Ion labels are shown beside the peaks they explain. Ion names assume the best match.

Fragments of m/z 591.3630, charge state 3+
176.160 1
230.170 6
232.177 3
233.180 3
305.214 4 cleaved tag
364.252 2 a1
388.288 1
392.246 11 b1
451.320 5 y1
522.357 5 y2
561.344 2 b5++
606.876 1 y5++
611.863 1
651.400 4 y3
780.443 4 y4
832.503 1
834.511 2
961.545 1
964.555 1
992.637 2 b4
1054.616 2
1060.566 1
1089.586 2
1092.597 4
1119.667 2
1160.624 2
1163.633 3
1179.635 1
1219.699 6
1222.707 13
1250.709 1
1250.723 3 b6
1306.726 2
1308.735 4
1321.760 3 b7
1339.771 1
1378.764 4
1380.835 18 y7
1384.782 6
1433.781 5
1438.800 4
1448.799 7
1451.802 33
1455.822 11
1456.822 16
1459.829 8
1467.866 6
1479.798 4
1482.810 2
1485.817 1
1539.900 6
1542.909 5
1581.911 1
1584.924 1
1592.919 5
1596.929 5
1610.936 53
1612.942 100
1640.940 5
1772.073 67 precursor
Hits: {"(tmtpro)-SPAK(tmtpro)EEAK(tmtpro)": 0.90}
Modified residues: a TMTpro tag on the N-terminus, a TMTpro tag on K4 and a TMTpro tag on K8; Matched intensity: 27%; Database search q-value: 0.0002; Taxon: Rattus norvegicus; Residues the ladder does not order: P2-A3

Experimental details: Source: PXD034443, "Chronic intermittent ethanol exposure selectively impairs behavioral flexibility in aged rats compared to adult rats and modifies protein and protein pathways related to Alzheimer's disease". The sample comes from Rattus norvegicus. Sample details: material: hippocampus; time: aged (70 weeks old at start); tmt mix: ethanol gavage and water gavage rats; fraction: 4. The enzyme used for digestion was trypsin. Acquisition was done on Q Exactive HF.